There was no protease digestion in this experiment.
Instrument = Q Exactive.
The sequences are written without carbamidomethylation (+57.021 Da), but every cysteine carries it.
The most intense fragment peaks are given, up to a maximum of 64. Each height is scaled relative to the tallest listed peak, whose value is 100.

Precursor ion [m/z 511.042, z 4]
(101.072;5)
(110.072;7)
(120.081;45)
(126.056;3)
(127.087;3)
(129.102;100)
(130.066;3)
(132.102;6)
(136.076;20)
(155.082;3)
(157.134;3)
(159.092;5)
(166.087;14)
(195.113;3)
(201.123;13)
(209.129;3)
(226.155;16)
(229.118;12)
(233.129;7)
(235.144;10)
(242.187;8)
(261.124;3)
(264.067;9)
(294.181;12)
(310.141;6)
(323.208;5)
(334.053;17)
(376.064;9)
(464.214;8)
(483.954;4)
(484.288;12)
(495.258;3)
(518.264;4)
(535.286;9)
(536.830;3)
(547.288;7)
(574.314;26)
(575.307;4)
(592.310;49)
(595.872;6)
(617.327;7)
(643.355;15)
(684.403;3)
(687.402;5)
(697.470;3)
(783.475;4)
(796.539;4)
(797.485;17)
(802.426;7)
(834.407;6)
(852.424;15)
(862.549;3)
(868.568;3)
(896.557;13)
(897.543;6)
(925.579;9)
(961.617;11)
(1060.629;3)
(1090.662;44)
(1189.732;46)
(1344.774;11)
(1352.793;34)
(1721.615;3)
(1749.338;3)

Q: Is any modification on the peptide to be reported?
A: No modifications to list.

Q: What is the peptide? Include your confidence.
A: KPPPDGPYVEVVRTVLKF - near certain, 99%

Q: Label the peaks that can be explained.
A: 166.087 (y1); 294.181 (y2); 862.549 (y7); 961.617 (y8); 1090.662 (y9); 1189.732 (y10); 1352.793 (y11); 483.954 (y12^3); 226.155 (b2); 323.208 (b3); 535.286 (b5); 592.310 (b6); 852.424 (b8); 536.830 (y9-H2O^2); 209.129 (b2-NH3); 518.264 (b5-NH3); 834.407 (b8-H2O); 127.087 (int GP-CO); 155.082 (int GP); 195.113 (int PP); 201.123 (int TV); 229.118 (int VE); 233.129 (int PY-CO); 242.187 (int LK); 261.124 (int PY); 310.141 (int PPD); 464.214 (int PPPDG); 484.288 (int EVVR); 120.081 (immonium F); 136.076 (immonium Y)

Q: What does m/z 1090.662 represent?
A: m/z: 1090.662 | Ion: y9 | Description: the last 9 residues (EVVRTVLKF), charge 1+

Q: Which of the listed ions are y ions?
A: y1, y2, y7, y8, y9, y10, y11 and y12.